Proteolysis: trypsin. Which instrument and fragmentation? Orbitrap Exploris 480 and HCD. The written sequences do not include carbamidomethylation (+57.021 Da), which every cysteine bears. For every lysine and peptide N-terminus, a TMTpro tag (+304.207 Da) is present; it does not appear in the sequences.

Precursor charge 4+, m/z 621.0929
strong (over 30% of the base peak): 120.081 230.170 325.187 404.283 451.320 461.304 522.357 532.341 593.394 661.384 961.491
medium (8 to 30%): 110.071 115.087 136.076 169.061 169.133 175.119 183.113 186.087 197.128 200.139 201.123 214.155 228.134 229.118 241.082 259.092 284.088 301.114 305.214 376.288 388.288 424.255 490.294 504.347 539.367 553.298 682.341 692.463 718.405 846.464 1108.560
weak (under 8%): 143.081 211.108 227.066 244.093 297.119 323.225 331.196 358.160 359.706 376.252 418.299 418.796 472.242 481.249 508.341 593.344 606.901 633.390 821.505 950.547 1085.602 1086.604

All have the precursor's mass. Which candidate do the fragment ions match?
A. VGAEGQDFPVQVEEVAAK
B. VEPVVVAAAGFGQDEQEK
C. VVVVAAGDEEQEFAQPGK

A, sequence VGAEGQDFPVQVEEVAAK. Matches (b and y ions) = 14 for A, 2 for B and 3 for C.

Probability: 0.99
Identified fragments:
| m/z | ion |
|---|---|
| 115.087 | internal-AA-CO |
| 120.081 | imm F |
| 143.081 | internal-AA |
| 169.133 | internal-PV-CO |
| 186.087 | internal-GQ |
| 197.128 | internal-PV |
| 200.139 | internal-VQ-CO |
| 201.123 | internal-VE-CO |
| 211.108 | internal-VE-H2O |
| 228.134 | internal-VQ |
| 229.118 | internal-VE |
| 241.082 | internal-EE-H2O |
| 244.093 | internal-QD |
| 259.092 | internal-EE |
| 301.114 | internal-GQD |
| 305.214 | tag ion |
| 325.187 | internal-PVQ |
| 358.160 | internal-VEE |
| 376.288 | a1 |
| 404.283 | b1 |
| 424.255 | internal-PVQV |
| 451.320 | y1 |
| 461.304 | b2 |
| 504.347 | a3 |
| 522.357 | y2 |
| 532.341 | b3 |
| 553.298 | internal-PVQVE |
| 593.394 | y3 |
| 633.390 | a4 |
| 661.384 | b4 |
| 682.341 | internal-PVQVEE |
| 692.463 | y4 |
| 718.405 | b5 |
| 821.505 | y5 |
| 846.464 | b6 |
| 950.547 | y6 |
| 961.491 | b7 |
| 1108.560 | b8 |